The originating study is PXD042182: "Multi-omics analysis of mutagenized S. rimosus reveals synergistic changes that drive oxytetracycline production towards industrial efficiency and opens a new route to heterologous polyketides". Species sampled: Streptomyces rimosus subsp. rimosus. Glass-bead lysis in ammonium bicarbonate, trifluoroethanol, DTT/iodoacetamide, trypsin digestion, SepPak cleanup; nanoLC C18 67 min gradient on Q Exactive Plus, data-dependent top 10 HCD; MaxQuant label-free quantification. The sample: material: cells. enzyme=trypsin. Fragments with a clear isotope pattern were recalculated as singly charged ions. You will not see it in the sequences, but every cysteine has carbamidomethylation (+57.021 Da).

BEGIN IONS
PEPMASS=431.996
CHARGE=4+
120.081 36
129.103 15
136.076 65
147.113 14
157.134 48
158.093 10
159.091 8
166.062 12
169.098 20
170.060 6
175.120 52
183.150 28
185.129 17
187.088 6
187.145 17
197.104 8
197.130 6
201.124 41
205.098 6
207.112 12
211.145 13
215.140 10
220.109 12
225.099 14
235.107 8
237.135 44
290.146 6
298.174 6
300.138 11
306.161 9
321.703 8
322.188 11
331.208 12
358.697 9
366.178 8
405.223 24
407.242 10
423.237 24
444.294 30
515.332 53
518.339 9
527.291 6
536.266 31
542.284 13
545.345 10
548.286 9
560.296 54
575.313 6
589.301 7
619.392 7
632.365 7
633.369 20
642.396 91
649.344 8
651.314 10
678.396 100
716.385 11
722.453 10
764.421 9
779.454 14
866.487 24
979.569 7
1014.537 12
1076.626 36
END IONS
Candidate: VHPAMIPLSHPLASVR
Chance of being right: 0.99
PTMs: none
Chemical formula: C78H129N23O19S
Share of listed intensity explained: 29%
Cleavages seen: 10 of 15
Species: Streptomyces rimosus
Peak labels:
* 642.40 = y6
* 175.12 = y1
* 237.14 = b2
* 1076.63 = y10
* 536.27 = b5
* 405.22 = b4
* 866.49 = y8
* 779.45 = y7
* 300.14 = internal PAM
* 158.09 = y1-NH3
* 545.35 = y5
* 649.34 = b6
* 321.70 = y6^2
* 979.57 = y9